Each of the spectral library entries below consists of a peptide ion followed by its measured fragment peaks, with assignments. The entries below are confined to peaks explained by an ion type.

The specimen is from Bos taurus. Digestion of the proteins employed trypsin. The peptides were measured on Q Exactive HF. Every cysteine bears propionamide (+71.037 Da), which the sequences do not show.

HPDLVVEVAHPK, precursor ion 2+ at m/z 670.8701
1203.6588   0.196 y11
1106.6104   0.182 y10
960.5114   0.238 b9
779.4417   0.180 y7
661.8644   0.904 p-H2O 2+
602.3386   0.229 y11 2+
244.1654   0.736 y2
235.1183   0.633 b2
147.1125   0.629 y1
130.0863   0.202 y1-NH3
129.1022   0.488 y1-H2O
110.0714   1.000 immonium H
P(correct): 99%

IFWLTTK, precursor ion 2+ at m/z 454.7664
795.4355   0.094 y6
648.3661   0.191 y5
462.2897   0.061 y4
349.2076   0.093 y3
261.1587   0.042 b2
248.1590   0.058 y2
233.1642   0.262 a2
159.0918   0.060 immonium W
147.1132   0.093 y1
129.1022   0.115 y1-H2O
120.0814   0.305 immonium F
86.0969   1.000 immonium L/I
84.0812   0.076 immonium K-NH3
P(correct): 99%

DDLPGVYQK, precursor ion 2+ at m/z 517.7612
691.3768   0.277 y6
594.3192   0.046 y5
346.1917   0.165 y6 2+
344.1444   0.054 b3
254.1488   0.066 internal PGV
231.0607   0.176 b2
229.1178   0.046 internal DL
203.0660   0.044 a2
201.1230   0.066 internal DL-CO
147.1127   0.114 y1
136.0755   0.110 immonium Y
130.0866   0.036 y1-NH3
129.1022   0.170 y1-H2O
101.0712   0.100 immonium Q
86.0968   1.000 immonium L/I
84.0811   0.105 immonium K-NH3
84.0446   0.093 immonium Q-NH3
72.0813   0.107 immonium V
P(correct): 98%